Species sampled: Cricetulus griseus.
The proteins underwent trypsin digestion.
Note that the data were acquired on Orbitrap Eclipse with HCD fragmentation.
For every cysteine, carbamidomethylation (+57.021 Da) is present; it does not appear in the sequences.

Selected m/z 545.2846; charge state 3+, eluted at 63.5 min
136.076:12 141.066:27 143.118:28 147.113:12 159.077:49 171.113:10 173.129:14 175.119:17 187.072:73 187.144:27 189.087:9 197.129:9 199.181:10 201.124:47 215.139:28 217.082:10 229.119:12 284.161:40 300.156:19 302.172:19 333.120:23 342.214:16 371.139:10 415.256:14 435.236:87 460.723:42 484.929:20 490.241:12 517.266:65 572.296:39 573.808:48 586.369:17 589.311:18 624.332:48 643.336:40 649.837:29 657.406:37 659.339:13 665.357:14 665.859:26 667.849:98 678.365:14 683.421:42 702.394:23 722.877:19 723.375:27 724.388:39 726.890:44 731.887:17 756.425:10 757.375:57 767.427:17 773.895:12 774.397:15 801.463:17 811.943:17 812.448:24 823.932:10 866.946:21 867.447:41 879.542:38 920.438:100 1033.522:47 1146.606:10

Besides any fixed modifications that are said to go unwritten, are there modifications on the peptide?
Negative.

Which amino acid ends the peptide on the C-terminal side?
Arginine, R.

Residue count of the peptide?
It has 14 residues.

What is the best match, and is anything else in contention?
GELSTLLYNAHPYR, high

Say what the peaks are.
920.44 → y7
667.85 → y11++
435.24 → y3
187.07 → b2
517.27 → y8++
757.38 → y6
159.08 → a2
573.81 → y9++
624.33 → y10++
201.12 → internal LS
1033.52 → y8
460.72 → y7++
284.16 → internal LST-H2O
643.34 → y5
724.39 → y12++
572.30 → y4
215.14 → internal TL
187.14 → internal TL-CO
302.17 → internal LST
300.16 → b3
175.12 → y1
415.26 → internal LSTL
173.13 → internal LS-CO
659.34 → y11-NH3++
136.08 → immonium Y
1146.61 → y9
189.09 → internal ST
197.13 → internal TL-H2O
Likely also present: TKDGQILPVPNVVVR (3+), giving y5 586.37, y6 683.42, b7 756.43, y8 879.54